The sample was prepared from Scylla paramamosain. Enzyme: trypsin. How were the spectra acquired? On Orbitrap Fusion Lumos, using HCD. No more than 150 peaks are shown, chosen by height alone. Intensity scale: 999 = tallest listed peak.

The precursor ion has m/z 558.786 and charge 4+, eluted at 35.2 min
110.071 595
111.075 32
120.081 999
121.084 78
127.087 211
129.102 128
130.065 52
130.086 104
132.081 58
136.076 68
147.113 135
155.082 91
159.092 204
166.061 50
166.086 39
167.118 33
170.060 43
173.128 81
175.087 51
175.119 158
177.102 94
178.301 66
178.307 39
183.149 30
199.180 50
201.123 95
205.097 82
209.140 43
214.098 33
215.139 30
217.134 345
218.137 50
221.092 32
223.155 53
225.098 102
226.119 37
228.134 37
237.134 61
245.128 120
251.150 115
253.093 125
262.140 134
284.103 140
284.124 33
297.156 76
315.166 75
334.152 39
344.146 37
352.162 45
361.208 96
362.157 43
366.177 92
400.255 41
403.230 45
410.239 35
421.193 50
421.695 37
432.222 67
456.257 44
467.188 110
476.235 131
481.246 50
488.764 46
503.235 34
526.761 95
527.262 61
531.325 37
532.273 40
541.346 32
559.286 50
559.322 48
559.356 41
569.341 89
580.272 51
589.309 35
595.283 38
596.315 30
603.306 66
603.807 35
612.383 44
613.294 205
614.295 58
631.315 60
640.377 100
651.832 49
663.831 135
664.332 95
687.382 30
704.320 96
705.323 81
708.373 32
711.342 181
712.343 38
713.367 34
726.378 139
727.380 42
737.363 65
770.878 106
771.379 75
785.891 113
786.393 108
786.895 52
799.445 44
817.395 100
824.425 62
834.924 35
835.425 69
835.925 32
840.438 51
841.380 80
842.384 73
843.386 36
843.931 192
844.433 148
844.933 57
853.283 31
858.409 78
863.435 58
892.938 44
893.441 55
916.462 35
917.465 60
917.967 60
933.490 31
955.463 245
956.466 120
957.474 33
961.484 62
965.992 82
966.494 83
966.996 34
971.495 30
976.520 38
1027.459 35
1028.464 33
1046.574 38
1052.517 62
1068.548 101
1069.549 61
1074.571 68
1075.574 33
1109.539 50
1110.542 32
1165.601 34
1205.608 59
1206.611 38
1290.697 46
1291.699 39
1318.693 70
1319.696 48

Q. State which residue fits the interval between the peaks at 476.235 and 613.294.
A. Subtraction gives 137.059, which matches the residue mass of histidine (H) (137.059).

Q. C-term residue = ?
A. Lysine, K.

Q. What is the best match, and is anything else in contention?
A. FGPPFPIRNDDIHLHDVDK
Probability: 0.99

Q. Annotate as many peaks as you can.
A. 147.113 y(1), 262.140 y(2), 361.208 y(3), 476.235 y(4), 613.294 y(5), 726.378 y(6), 863.435 y(7), 432.222 y(7)++, 976.520 y(8), 488.764 y(8)++, 843.931 y(14)++, 917.465 y(15)++, 965.992 y(16)++, 205.097 b(2), 129.102 y(1)-H2O, 130.086 y(1)-NH3, 595.283 y(5)-H2O, 708.373 y(6)-H2O, 834.924 y(14)-H2O++, 835.425 y(14)-NH3++, 177.102 a(2), 344.146 int DDI, 352.162 int HDV, 366.177 int DIH, 467.188 int HDVD, 503.235 int HLHD, 596.315 int PIRND, 711.342 int PIRNDD, 110.071 immonium H, 120.081 immonium F, 111.075 immonium H iso1, 121.084 immonium F iso1, 614.295 y(5) iso1, 712.343 int PIRNDD iso1, 727.380 y(6) iso1, 835.925 y(14)-NH3++ iso1, 844.433 y(14)++ iso1, 844.933 y(14)++ iso2, 917.967 y(15)++ iso1, 966.494 y(16)++ iso1, 966.996 y(16)++ iso2

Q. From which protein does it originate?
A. Cryptocyanin (O3P69_003805, A0AAW0UDB6), residues 289 to 307 (not unique: other genes encoding it, 2).

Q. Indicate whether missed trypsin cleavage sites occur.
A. The enzyme failed to cut after R8, giving a count of 1.